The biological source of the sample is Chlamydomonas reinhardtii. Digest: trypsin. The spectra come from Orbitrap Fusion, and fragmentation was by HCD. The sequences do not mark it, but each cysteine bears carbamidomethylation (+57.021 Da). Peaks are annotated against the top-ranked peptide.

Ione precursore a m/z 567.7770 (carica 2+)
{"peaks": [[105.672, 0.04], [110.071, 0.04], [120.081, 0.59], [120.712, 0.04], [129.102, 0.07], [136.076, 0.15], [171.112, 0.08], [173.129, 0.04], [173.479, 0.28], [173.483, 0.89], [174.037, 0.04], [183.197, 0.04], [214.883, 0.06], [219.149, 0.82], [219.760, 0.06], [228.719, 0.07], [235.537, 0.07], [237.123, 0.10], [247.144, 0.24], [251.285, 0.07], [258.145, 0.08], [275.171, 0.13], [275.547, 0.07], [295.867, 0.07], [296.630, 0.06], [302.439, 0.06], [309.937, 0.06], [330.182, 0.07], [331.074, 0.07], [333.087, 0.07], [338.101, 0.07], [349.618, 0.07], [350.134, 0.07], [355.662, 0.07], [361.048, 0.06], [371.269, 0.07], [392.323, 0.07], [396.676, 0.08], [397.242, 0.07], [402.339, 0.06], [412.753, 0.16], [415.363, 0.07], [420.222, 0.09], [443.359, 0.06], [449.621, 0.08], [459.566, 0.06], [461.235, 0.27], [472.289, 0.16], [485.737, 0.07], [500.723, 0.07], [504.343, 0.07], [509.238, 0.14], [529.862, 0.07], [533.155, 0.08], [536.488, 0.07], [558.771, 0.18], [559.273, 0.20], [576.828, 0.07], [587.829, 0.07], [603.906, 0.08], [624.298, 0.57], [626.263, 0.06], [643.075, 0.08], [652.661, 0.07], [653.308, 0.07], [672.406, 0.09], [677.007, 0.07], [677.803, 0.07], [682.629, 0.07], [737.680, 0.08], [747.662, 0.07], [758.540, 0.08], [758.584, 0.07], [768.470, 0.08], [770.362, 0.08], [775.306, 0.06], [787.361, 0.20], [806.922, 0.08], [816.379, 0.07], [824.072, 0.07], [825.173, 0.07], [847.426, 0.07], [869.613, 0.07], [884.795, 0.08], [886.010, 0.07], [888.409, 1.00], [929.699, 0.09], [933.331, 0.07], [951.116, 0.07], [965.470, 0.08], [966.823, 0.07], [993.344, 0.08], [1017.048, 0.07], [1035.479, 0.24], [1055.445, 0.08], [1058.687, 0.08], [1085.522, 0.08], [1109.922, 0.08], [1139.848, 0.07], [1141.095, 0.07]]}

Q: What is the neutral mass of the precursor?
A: The expression (m/z − 1.00728) × 2 evaluates to 1133.539 Da.

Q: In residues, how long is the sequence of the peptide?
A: The peptide is 9 residues long.

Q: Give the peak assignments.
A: y2 +QK 275.171 | y4 +GE 461.235 | y5 +Y 624.298 | y6 +Y 787.361 | y7 +T 888.409 | y8 +F 1035.479 | b2 +VF 247.144 | y1-H2O 129.102 | y2-NH3 258.145 | y8-H2O++ 509.238 | b3-H2O 330.182 | a2 219.149 | prec-H2O++ 558.771 | YGE internal 350.134 | Imm-F 120.081 | Imm-Y 136.076 | prec-H2O++ isotope 559.273

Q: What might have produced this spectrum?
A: VFTYYGEQK
Conf.: very high

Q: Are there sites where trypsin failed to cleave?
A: Missed cleavages: none.

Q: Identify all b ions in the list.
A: b2.